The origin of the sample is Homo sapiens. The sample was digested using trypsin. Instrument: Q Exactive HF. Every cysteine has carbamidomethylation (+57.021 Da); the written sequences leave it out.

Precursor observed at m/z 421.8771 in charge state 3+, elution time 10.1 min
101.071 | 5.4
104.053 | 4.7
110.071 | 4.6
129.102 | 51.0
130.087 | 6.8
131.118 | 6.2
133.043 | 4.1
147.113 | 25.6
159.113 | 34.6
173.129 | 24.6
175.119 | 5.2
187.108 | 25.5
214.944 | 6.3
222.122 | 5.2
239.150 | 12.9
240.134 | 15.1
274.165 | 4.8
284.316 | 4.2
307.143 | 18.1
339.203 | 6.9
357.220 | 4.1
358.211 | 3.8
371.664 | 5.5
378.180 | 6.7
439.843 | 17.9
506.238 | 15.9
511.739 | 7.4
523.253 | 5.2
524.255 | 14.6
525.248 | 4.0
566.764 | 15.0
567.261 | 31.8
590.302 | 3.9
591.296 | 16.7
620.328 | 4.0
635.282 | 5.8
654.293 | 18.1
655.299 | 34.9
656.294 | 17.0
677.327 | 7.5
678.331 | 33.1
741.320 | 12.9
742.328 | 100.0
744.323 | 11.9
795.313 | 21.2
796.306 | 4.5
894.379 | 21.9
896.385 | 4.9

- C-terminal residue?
  K = lysine.

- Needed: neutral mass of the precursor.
  The calculation (m/z − 1.00728) × 3 returns 1262.609 Da.

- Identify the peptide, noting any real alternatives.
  {"IQKVCEGAACK": 0.99}

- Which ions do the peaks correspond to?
  imm Q 101.071
y1-H2O 129.102
y1-NH3 130.087
imm C(cam) 133.043
y1 147.113
y2 307.143
y3 378.180
y5 506.238
y9 2+ 511.739
y10-H2O 2+ 566.764
y10-NH3 2+ 567.261
y6 635.282
y7 795.313
y8 894.379